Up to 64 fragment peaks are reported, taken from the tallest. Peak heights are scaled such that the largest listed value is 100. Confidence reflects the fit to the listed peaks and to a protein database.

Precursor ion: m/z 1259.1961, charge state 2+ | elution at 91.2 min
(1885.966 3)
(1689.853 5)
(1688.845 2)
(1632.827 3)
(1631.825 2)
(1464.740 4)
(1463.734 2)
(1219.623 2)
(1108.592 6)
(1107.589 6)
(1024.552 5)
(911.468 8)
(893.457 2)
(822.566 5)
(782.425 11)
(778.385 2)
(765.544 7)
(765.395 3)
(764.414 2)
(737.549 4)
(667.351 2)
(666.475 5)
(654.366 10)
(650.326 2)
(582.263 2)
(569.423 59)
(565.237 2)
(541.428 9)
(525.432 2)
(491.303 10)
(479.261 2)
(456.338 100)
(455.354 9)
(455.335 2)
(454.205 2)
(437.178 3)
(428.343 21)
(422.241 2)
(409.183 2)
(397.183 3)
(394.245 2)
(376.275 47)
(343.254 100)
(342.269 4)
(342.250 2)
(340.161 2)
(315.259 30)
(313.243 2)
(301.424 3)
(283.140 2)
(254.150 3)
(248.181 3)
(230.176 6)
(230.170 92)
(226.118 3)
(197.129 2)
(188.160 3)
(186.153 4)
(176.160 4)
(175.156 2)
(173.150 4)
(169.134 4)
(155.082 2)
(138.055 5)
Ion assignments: {"376.275": "y1 +K[TMT6plex]", "491.303": "y2 +D", "654.366": "y3 +Y", "782.425": "y4 +Q", "911.468": "y5 +E", "1024.552": "y6 +L", "343.254": "b1 +[TMT6plex]-L", "456.338": "b2 +I", "569.423": "b3 +L", "666.475": "b4 +P", "765.544": "b5 +V", "822.566": "b6 +G", "764.414": "y4-H2O", "765.395": "y4-NH3", "893.457": "y5-H2O", "1107.589": "y7-CH4SO", "1463.734": "y11-CH4SO", "1631.825": "y13-CH4SO", "1688.845": "y14-CH4SO", "315.259": "a1", "428.343": "a2", "541.428": "a3", "737.549": "a5", "155.082": "int(GP)", "169.134": "int(PV-CO)", "197.129": "int(PV)", "226.118": "int(GPA)", "254.150": "int(PVG)", "283.140": "int(GPAG)", "397.183": "int(PAGGN)", "422.241": "int(PVGPA)", "479.261": "int(PVGPAG)", "230.170": "intact tag", "1108.592": "y7-CH4SO iso1", "1464.740": "y11-CH4SO iso1", "1632.827": "y13-CH4SO iso1"}
Assignment: [TMT6plex]-LILPVGPAGGNQM[Oxidation]LEQYDK[TMT6plex], probability 99%
Mods: a TMT 6/10/11-plex tag on the N-terminus, oxidation on M13 and a TMT 6/10/11-plex tag on K19
Elemental formula: C107[13C]8H187N25[15N]2O33S
Monoisotopic mass: 2516.3714 Da
Backbone bonds with an ion: 12 of 18
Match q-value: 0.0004
Precursor neutral mass: 2516.378 Da
Residues whose order the peaks leave open: P7-M13

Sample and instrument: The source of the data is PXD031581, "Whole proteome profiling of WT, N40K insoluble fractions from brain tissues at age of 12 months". The sample derives from Mus musculus. Hippocampus extracted with RIPA; insoluble pellet in 8 M urea/2% SDS, in-gel digestion, TMT labeling, basic pH RP-HPLC into 80 fractions, 2.5 h C18 nanoLC gradient, Q Exactive HF data-dependent MS/MS. Sample details: run type: fraction series; material: hippocampus; time: 12 months of age; extract: RIPA-insoluble fraction (8 M urea, 2% SDS); tmt mix: wild type and N40K transgenic; fraction: 29. Protease for the digest: trypsin. Acquired on Q Exactive HF with HCD.